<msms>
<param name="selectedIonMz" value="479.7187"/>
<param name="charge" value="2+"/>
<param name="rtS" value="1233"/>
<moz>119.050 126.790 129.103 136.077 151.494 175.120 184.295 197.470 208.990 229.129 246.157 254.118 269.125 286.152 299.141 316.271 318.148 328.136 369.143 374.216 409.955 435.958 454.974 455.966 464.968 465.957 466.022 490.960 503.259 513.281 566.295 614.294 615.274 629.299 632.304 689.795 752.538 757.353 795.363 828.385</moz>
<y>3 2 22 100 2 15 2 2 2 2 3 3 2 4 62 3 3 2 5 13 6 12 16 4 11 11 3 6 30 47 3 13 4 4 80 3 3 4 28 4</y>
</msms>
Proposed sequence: YYEEQAR
ID confidence: 99%
PTMs: none | Molecular formula: C42H59N11O15 | Calculated mass: 957.4192 Da | Error: +3.8 ppm | Share of listed intensity explained: 65% | Order taken from the database: none
Fragment assignments: 136.077 = immonium Y | 175.120 = y(1) | 229.129 = y(2)-NH3 | 246.157 = y(2) | 299.141 = a(2) | 374.216 = y(3) | 503.259 = y(4) | 614.294 = y(5)-H2O | 615.274 = y(5)-NH3 | 632.304 = y(5) | 795.363 = y(6)

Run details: The sample derives from Homo sapiens. For these spectra the fragmentation method was HCD.